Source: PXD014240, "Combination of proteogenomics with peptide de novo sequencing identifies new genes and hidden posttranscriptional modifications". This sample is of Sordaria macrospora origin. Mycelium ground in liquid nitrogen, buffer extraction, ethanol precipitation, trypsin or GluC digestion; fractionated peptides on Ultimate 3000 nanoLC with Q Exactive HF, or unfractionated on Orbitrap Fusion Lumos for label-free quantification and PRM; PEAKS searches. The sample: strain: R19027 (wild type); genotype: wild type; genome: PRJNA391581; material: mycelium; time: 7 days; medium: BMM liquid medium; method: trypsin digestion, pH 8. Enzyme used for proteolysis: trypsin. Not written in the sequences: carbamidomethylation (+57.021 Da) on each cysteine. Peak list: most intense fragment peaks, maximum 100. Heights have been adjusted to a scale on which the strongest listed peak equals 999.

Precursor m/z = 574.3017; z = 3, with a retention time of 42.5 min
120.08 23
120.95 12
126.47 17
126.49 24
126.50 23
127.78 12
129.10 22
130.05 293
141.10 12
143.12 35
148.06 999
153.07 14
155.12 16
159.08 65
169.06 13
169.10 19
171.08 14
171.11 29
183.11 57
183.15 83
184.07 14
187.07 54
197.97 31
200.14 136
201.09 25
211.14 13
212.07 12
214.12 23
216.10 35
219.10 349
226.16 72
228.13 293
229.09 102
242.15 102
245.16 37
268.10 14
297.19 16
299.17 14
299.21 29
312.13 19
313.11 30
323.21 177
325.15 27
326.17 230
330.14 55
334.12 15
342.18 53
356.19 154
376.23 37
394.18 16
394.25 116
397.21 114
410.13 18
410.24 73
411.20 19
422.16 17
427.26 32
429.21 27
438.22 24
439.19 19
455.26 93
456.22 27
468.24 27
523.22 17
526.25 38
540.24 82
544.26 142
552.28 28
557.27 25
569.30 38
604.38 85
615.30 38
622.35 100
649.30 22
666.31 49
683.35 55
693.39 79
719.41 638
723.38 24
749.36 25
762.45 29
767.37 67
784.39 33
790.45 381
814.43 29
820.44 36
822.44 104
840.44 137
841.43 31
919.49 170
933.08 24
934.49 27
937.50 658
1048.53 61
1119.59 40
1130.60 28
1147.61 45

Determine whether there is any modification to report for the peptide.
No, none.

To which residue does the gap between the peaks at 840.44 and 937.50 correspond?
The gap is 97.06, which matches proline (P), residue mass 97.05.

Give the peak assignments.
148.06 is y1 +E | 219.10 is y2 +A | 334.12 is y3 +D | 544.26 is y5 +PL | 615.30 is y6 +A | 840.44 is y8 +PK | 937.50 is y9 +P | 228.13 is b3 +GGI | 356.19 is b4 +Q | 455.26 is b5 +V | 569.30 is b6 +N | 683.35 is b7 +N | 784.39 is b8 +T | 130.05 is y1-H2O | 201.09 is y2-H2O | 526.25 is y5-H2O | 822.44 is y8-H2O | 919.49 is y9-H2O | 552.28 is b6-NH3 | 767.37 is b8-NH3 | 200.14 is a3 | 141.10 is internal-AP-CO | 143.12 is internal-GI-CO | 159.08 is internal-DA-CO | 169.10 is internal-AP | 171.11 is internal-GI | 183.15 is internal-PL-CO | 187.07 is internal-DA | 211.14 is internal-PL | 214.12 is internal-VN | 216.10 is internal-NT | 226.16 is internal-PK | 229.09 is internal-NN | 242.15 is internal-IQ | 297.19 is internal-PKA | 299.17 is internal-GIQ | 312.13 is internal-NNT-H2O | 323.21 is internal-PPK | 326.17 is internal-PLD | 330.14 is internal-NNT | 342.18 is internal-QVN | 394.25 is internal-PPKA | 397.21 is internal-APLD | 429.21 is internal-VNNT | 456.22 is internal-QVNN | 604.38 is internal-PPKAPL | 622.35 is internal-PKAPLD

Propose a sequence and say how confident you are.
GGIQVNNTPPKAPLDAE (confidence 99%)

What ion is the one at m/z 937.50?
m/z 937.50, ion y9, the last 9 residues (PPKAPLDAE), charge 1+.

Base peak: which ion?
m/z: 148.06 | Ion: y1 | Description: the last residue (E), charge 1+

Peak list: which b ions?
b3, b4, b5, b6, b7 and b8.

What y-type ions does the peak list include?
y1, y2, y3, y5, y6, y8 and y9.